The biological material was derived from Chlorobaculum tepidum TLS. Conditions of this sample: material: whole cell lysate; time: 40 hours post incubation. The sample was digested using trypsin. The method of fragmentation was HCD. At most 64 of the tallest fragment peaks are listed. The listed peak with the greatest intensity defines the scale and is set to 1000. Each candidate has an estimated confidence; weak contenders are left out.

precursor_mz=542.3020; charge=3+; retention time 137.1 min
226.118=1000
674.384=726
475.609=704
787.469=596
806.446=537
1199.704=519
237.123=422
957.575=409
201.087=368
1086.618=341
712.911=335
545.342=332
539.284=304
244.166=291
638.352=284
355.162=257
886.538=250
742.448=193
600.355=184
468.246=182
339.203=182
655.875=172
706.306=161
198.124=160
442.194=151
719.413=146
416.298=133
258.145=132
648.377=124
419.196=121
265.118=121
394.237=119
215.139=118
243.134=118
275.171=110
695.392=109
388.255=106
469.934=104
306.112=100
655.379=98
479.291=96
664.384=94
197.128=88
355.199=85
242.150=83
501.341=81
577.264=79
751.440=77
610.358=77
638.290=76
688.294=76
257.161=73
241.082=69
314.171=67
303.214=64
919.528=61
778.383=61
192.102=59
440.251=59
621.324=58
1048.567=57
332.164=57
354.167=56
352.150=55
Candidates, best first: {"AEPQLEAVIEEIKR": "99%"}
Precursor error: +0.6 ppm; Backbone bonds with an ion: 11 of 13; Protein: Light-independent protochlorophyllide reductase subunit N (bchN, Q9F716); Taxon: Chlorobaculum tepidum; Observed mass: 1623.884 Da; Stretches of unproven order: A1-E2, K13-R14
Ion assignments: 303.21: y2, 416.30: y3, 545.34: y4, 674.38: y5, 787.47: y6, 394.24: y6^2+, 886.54: y7, 957.58: y8, 479.29: y8^2+, 1086.62: y9, 1199.70: y10, 600.36: y10^2+, 664.38: y11^2+, 712.91: y12^2+, 475.61: y12^3+, 201.09: b2, 539.28: b5, 655.38: y11-18^2+, 655.88: y11-17^2+, 198.12: int(PQ-28), 215.14: int(LE-28), 226.12: int(PQ), 242.15: int(QL), 243.13: int(LE), 314.17: int(LEA), 339.20: int(PQL), 355.16: int(EPQ), 468.25: int(EPQL), 638.35: int(PQLEAV)
Probably co-isolated: TYSPQEISAM[+15.9949]ILQK, 3+, precursor 542.28. Ions: 265.12: b2, 275.17: y2, 352.15: b3, 388.26: y3, 501.34: y4, 577.26: b5, 648.38: y5, 706.31: b6, 719.41: y6, 806.45: y7, 919.53: y8, 1048.57: y9